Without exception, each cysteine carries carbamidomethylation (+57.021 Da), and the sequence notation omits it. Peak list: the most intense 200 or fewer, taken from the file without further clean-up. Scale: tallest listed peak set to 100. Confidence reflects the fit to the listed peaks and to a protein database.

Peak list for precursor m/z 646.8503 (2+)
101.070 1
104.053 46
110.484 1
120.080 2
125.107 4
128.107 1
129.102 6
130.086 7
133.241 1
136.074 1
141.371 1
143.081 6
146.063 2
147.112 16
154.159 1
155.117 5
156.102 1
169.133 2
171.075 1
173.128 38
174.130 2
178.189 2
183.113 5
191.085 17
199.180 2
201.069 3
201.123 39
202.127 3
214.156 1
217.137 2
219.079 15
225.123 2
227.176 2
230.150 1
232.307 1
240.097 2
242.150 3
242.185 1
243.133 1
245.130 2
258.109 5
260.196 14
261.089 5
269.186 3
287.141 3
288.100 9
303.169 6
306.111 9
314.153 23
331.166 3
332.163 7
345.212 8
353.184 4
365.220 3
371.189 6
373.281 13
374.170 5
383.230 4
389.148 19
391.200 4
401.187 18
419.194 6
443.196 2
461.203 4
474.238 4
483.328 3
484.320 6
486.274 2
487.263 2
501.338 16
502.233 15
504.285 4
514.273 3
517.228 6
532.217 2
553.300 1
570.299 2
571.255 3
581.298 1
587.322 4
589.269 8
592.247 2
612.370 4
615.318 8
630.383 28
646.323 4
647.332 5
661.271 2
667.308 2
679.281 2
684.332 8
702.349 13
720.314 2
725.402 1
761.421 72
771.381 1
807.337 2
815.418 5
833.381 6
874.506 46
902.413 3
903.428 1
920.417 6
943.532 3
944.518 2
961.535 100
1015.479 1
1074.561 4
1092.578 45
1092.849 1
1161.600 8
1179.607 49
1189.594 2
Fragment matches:
147.112	y1
260.196	y2
373.281	y3
501.338	y4
630.383	y5
761.421	y6
874.506	y7
961.535	y8
1092.578	y9
1179.607	y10
201.123	b2
332.163	b3
419.194	b4
920.417	b8
129.102	y1-H2O
130.086	y1-NH3
242.185	y2-H2O
483.328	y4-H2O
612.370	y5-H2O
943.532	y8-H2O
944.518	y8-NH3
1074.561	y9-H2O
1161.600	y10-H2O
581.298	y10-H2O^2
183.113	b2-H2O
314.153	b3-H2O
401.187	b4-H2O
514.273	b5-H2O
902.413	b8-H2O
173.128	a2
391.200	a4
191.085	internal-SM-CO
199.180	internal-LL-CO
201.069	internal-SM-H2O
214.156	internal-QL-CO
217.137	internal-LM-CO
219.079	internal-SM
227.176	internal-LL
240.097	internal-EQ-H2O
242.150	internal-QL
245.130	internal-LM
258.109	internal-EQ
261.089	internal-ME
288.100	internal-SMS-H2O
306.111	internal-SMS
353.184	internal-EQL-H2O
371.189	internal-EQL
389.148	internal-MEQ
461.203	internal-SLME
502.233	internal-LMEQ
101.070	immonium Q
104.053	immonium M
174.130	a2 iso1
202.127	b2 iso1
Top candidate: LSMSLMEQLLK
Est. probability: 0.99
Share of listed intensity explained: 81%; Cleavages seen: 10 of 10; Precursor neutral mass: 1291.686 Da

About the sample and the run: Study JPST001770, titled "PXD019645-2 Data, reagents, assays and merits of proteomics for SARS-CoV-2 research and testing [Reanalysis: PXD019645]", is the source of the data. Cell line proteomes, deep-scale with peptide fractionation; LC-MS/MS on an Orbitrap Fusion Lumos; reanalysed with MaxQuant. The proteins underwent trypsin digestion. Instrument of acquisition: Orbitrap Fusion Lumos.